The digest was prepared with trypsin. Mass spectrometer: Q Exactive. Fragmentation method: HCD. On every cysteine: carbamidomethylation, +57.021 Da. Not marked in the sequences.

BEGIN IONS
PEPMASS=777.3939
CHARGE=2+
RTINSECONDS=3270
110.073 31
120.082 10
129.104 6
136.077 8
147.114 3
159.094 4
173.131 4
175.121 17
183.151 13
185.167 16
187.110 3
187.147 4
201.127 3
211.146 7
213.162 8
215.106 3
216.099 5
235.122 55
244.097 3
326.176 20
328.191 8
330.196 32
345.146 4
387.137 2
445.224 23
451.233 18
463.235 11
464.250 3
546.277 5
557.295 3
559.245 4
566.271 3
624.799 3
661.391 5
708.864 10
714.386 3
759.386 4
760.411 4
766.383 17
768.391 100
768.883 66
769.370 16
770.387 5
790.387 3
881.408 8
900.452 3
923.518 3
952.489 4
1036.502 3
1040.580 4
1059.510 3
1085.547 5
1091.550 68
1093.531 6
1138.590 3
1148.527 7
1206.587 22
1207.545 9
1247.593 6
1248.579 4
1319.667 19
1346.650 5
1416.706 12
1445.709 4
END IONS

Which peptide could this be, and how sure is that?
HPLDPIDTVDFER, confident, 99%

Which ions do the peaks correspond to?
768.391 is prec-H2O++ | 1091.550 is y9+ | 768.883 is prec-NH3++ | 235.122 is b2+ | 330.196 is b3-H2O+ | 110.073 is H immonium | 445.224 is b8++ | 1206.587 is y10+ | 326.176 is PLD internal | 1319.667 is y11+ | 451.233 is y3+ | 175.121 is y1+ | 766.383 is y6+ | 183.151 is PL-CO internal | 1416.706 is y12+ | 463.235 is b4+ | 708.864 is y12++ | 120.082 is F immonium | 328.191 is b6-H2O++ | 881.408 is y7+ | 211.146 is PL internal | 770.387 is b7-H2O+ | 546.277 is y9++ | 1085.547 is b10-H2O+ | 173.131 is TV-CO internal | 187.110 is VD-CO internal | 215.106 is VD internal | 566.271 is y4+ | 201.127 is TV internal

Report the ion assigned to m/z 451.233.
Ion: y3+. m/z: 451.233. Corresponds to the last 3 residues (FER), charge 1+.

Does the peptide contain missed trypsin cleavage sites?
No.